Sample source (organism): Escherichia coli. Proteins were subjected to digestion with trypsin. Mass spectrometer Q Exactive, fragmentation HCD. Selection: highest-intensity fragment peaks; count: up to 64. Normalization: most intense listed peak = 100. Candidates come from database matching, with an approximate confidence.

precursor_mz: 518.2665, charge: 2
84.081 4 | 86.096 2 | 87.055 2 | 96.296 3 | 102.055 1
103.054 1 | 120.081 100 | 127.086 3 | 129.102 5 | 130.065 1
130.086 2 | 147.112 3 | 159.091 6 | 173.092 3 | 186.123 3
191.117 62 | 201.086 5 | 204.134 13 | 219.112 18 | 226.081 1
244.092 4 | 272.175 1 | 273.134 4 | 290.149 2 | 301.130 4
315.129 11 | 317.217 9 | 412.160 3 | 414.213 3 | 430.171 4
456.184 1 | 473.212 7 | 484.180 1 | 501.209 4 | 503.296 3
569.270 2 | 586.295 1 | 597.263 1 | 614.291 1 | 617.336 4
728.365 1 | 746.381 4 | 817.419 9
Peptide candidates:
1) AFAENWLGK - almost certain
Elemental formula: C49H70N12O13
Theoretical neutral mass: 1034.5185 Da
Mass error: -0.1 ppm
Matched intensity: 92%
Backbone bonds with an ion: 7 of 8
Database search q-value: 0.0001
Protein: Succinate--CoA ligase [ADP-forming] subunit beta (sucC, P0A838)
Protein positions: 71-79
Protein's organism: Escherichia coli
Neutral mass: 1034.518 Da
Fragment ions:
K-NH3 immonium 84.081
L/I immonium 86.096
N immonium 87.055
E immonium 102.055
F immonium 120.081
y1-H2O 129.102
y1-NH3 130.086
y1 147.112
W immonium 159.091
internal AE-CO 173.092
y2-H2O 186.123
a2 191.117
internal AE 201.086
y2 204.134
b2 219.112
internal EN-H2O 226.081
internal EN 244.092
internal NW-CO 273.134
b3 290.149
internal NW 301.130
internal AEN 315.129
y3 317.217
internal ENW-H2O 412.160
internal NWL 414.213
internal ENW 430.171
internal AENW 501.209
y4 503.296
y5 617.336
y6-H2O 728.365
y6 746.381
y7 817.419